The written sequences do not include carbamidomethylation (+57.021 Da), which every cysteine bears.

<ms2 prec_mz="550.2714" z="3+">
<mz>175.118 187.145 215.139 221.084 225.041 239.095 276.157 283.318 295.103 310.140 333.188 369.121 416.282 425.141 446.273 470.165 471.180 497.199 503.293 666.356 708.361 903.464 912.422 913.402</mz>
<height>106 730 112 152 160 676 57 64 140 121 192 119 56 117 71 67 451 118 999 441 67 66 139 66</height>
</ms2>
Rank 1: SGPPDALVDMYGISAR (90%)
Formula: C71H113N19O24S
Monoisotopic mass: 1647.7927 Da
Matched intensity: 39%
Bonds covered: 6 of 15
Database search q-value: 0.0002
Protein match: transketolase (tkt-1, O17759)
Location: 593-608
Organism: Caenorhabditis elegans
Observed mass: 1647.792 Da
Labelled peaks: {"y1": 175.118, "internal PPD": 310.140, "y3": 333.188, "y4": 446.273, "y5": 503.293, "y6": 666.356, "y8": 912.422}

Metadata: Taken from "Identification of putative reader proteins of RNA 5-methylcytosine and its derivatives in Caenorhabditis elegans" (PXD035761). Sample species: Caenorhabditis elegans. Recorded for this sample: material: whole worm lysate, RNA bait pulldown; time: gravid adult; medium: NGM plates with E. coli HB101. The protein sample was treated with trypsin for digestion. The instrument was Q Exactive. Where isotope peaks gave a fragment's charge, it was converted to its singly charged m/z.